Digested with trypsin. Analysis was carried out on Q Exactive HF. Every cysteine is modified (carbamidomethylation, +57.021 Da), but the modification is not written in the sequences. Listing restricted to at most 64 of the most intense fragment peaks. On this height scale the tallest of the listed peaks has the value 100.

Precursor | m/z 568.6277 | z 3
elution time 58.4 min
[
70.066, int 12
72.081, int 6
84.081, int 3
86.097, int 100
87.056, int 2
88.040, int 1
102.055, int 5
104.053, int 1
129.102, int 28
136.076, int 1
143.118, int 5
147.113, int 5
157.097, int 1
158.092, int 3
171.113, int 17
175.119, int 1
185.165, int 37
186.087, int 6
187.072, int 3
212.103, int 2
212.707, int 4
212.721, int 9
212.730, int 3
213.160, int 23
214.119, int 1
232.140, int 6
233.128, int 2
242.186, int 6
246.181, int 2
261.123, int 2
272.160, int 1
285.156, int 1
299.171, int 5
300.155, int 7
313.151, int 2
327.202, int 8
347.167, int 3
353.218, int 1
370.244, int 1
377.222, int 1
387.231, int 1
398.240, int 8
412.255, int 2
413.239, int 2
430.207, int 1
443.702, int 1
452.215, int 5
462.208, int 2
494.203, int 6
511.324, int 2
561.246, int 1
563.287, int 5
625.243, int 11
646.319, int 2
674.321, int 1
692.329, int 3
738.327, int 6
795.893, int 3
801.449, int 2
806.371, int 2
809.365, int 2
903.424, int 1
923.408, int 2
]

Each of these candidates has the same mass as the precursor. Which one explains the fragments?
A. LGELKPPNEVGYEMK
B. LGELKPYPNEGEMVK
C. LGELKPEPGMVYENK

The answer is LGELKPYPNEGEMVK, option B. In terms of matched b and y ions, the counts are 6 for A, 14 for B and 6 for C.

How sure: very high
Peak annotations:
- 70.07: imm(P)
- 72.08: imm(V)
- 84.08: imm(K-NH3)
- 86.10: imm(L/I)
- 87.06: imm(N)
- 102.06: imm(E)
- 104.05: imm(M)
- 129.10: y1-H2O
- 136.08: imm(Y)
- 143.12: a2
- 147.11: y1
- 171.11: b2
- 187.07: int GE
- 212.10: int PN
- 233.13: int PY-CO
- 242.19: int LK
- 246.18: y2
- 261.12: int PY
- 272.16: a3
- 300.16: b3
- 377.22: y3
- 413.24: b4
- 443.70: y8-NH3^2
- 452.22: y8^2
- 563.29: y5
- 646.32: y11^2
- 674.32: y6-H2O
- 692.33: y6
- 795.89: y14^2
- 801.45: b7
- 806.37: y7
- 903.42: y8